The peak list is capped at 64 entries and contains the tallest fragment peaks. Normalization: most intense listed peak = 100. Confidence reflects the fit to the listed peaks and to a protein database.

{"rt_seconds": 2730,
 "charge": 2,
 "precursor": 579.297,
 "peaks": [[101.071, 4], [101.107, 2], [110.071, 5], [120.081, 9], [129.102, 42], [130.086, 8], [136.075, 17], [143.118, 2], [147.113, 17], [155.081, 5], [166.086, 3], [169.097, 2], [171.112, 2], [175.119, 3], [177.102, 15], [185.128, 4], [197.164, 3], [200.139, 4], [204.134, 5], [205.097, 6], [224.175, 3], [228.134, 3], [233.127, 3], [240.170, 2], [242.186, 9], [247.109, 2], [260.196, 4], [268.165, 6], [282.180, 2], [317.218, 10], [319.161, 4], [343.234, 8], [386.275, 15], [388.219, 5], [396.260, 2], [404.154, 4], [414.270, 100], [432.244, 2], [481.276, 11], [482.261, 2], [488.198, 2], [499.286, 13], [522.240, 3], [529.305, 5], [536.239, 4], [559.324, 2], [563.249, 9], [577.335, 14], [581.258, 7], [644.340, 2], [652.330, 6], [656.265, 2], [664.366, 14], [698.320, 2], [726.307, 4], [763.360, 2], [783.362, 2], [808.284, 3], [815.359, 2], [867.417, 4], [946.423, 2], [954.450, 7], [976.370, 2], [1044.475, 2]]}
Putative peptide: KLTC(triox)SYPGIK
Reliability: probable
Modified residues: trioxidation on C4; Formula: C50H84N12O17S; Calculated mass: 1156.5798 Da; Matched intensity: 61%; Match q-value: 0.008; Source protein: Phosphoribulokinase (AXG93_4225s1160, A0A176WTE0); Residues: 334-343; Measured neutral mass: 1156.579 Da; Order not shown by the fragments: K1-L2
Ions assigned:
m/z 414.270: y4
m/z 129.102: y1-H2O
m/z 136.075: Imm-Y
m/z 147.113: y1
m/z 577.335: y5
m/z 664.366: y6
m/z 317.218: y3
m/z 563.249: b5-H2O
m/z 242.186: b2
m/z 343.234: b3
m/z 130.086: y1-NH3
m/z 581.258: b5
m/z 268.165: internal PGI
m/z 155.081: internal PG
m/z 260.196: y2
m/z 726.307: b6-H2O
m/z 224.175: b2-H2O
m/z 101.107: a1
m/z 815.359: y7
m/z 143.118: internal GI-CO
m/z 396.260: y4-H2O
m/z 171.112: internal GI

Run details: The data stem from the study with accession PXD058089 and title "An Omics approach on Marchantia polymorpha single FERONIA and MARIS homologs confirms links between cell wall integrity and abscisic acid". Organism(s): Marchantia polymorpha. Sample conditions: run type: fraction series; material: thallus with rhizoids; pooled conditions: Tak-1, Tak-2, Mpfer-1, Mpmri-1; extract: strong cation exchange fractionation; fraction: SCX fraction 7. Enzymatic digestion was performed using trypsin. Recorded with HCD fragmentation (instrument: Q Exactive Plus).